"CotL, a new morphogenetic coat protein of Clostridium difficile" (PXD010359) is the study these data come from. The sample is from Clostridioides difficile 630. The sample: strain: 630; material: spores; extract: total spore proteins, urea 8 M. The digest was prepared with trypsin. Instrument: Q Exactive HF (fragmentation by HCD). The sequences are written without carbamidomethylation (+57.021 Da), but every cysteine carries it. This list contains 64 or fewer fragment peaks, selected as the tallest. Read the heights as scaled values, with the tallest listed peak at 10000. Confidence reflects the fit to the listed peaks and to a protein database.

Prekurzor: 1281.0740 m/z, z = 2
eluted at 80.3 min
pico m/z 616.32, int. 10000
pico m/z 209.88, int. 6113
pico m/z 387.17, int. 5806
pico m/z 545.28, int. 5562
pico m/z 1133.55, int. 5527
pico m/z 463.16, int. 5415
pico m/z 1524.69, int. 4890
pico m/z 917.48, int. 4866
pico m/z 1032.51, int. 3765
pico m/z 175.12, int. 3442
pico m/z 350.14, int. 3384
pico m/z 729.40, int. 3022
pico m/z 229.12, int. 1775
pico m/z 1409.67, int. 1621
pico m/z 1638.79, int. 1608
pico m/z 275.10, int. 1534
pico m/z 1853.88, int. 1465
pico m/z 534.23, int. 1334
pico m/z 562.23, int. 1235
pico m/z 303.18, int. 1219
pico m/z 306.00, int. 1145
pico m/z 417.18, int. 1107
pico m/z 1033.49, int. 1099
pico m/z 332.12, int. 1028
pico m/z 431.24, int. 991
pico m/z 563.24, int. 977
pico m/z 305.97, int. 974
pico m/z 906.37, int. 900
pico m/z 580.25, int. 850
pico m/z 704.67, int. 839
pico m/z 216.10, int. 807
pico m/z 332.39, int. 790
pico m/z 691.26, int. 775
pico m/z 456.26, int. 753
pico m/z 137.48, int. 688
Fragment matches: {"616.32": "y5", "545.28": "y4", "1133.55": "y10", "463.16": "b4-H2O", "1524.69": "y13", "917.48": "y8", "1032.51": "y9", "175.12": "y1", "350.14": "b3", "729.40": "y6", "229.12": "internal VE", "1409.67": "y12", "275.10": "b2-H2O", "562.23": "b5-H2O", "303.18": "y2", "417.18": "internal GMVE", "332.12": "b3-H2O", "431.24": "y3", "906.37": "b8-H2O", "580.25": "b5", "216.10": "internal SQ"}
Peptide call: EYGMVESQIDEFTDSTIANQQR - 99%
Formula: C107H165N29O42S | Calculated monoisotopic mass: 2560.1388 Da | Share of listed intensity explained: 72% | Bond coverage: 13 of 21 | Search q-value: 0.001 | Measured neutral mass: 2560.133 Da | Order not fixed by the main ion series: E1-G3, M4-V5, E6-I9, E11-F12, S15-T16